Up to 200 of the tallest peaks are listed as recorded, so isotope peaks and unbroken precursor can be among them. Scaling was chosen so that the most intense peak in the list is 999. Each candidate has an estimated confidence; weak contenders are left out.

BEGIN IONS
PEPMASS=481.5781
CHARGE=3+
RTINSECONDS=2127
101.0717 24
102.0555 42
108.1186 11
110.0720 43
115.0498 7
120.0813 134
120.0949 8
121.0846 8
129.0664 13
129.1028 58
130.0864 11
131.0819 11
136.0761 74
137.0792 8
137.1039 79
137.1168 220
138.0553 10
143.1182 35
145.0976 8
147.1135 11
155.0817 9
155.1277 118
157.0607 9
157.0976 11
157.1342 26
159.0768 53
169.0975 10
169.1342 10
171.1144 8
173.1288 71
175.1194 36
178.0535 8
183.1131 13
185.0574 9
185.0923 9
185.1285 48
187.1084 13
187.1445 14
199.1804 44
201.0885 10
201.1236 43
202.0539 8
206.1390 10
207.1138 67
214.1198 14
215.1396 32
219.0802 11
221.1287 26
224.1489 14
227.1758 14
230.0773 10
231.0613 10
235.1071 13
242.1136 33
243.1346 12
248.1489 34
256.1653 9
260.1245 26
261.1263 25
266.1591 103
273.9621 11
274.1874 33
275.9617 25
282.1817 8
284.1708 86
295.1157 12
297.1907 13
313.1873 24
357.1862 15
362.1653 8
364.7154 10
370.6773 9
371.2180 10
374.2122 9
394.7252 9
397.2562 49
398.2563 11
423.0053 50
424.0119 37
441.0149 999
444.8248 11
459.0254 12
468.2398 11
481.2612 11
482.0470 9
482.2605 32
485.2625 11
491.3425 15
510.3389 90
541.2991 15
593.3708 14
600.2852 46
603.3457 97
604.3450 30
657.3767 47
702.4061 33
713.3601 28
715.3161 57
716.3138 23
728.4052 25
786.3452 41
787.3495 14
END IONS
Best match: K[Label:13C(6)15N(2)]SFNDDAM[Oxidation]LIEK[Label:13C(6)15N(2)] (99%)
Modifications: a heavy SILAC label on K1, oxidation on M8 and a heavy SILAC label on K12; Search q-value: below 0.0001; Protein: Methylcrotonoyl-CoA carboxylase subunit alpha, mitochondrial (MCCC1, Q96RQ3); Location: 237-248; Residues the ladder does not order: K1-S2
Labelled peaks:
- 137.1168: y1-H2O
- 120.0813: F immonium
- 155.1277: y1
- 266.1591: y2-H2O
- 510.3389: y4
- 284.1708: y2
- 715.3161: b6
- 397.2562: y3
- 657.3767: y5
- 600.2852: b5
- 102.0555: E immonium
- 786.3452: b7
- 728.4052: y6
- 716.3138: b6 iso1
- 787.3495: b7 iso1
- 224.1489: b2
- 243.1346: b4^2+
- 468.2398: b4-NH3
- 398.2563: y3 iso1
- 485.2625: b4
- 206.1390: b2-H2O
- 371.2180: b3
- 374.2122: int M[Oxidation]LI
- 121.0846: F immonium iso1

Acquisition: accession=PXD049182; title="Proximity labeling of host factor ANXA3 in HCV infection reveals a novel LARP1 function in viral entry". Conditions of this sample: organism: Homo sapiens; hepatitis C virus; strain: Huh7.5; material: cell lysate streptavidin pull-down; extract: biotinylated proteins, streptavidin enrichment, in-gel trypsin digest. Protease: trypsin. Setup: Q Exactive, HCD.